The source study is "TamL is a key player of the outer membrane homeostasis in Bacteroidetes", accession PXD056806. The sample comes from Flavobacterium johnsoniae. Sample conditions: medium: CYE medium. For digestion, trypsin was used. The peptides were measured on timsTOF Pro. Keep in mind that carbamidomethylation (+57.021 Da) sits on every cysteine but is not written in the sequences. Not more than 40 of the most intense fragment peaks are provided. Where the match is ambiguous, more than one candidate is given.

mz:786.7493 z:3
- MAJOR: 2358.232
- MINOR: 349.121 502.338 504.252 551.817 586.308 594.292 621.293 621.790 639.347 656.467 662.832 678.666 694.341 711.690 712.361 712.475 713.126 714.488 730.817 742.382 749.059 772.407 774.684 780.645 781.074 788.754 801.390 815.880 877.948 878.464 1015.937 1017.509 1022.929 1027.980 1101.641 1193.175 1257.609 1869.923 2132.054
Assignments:
  502.338 y4
  712.475 y6
  1101.641 y9
  877.948 y14^2+
  1869.923 y15
  2132.054 y17
  749.059 y18^3+
  1257.609 b10
  781.074 precursor-NH3^3+
  2358.232 precursor
Call: IIVYDHNCNKPEYPLTILR [highly likely, 90%]
Calculated mass: 2357.2202 Da
Error: +2.5 ppm
Bonds covered: 7 of 18
Protein match: Glucosylceramidase (SAMN05444388_101367, A0A1M5GEC4)
Residues: 258-276
Observed mass: 2357.226 Da
Order taken from the database: V3-Y4, H6-K10, P11-Y13, P14-L15, T16-R19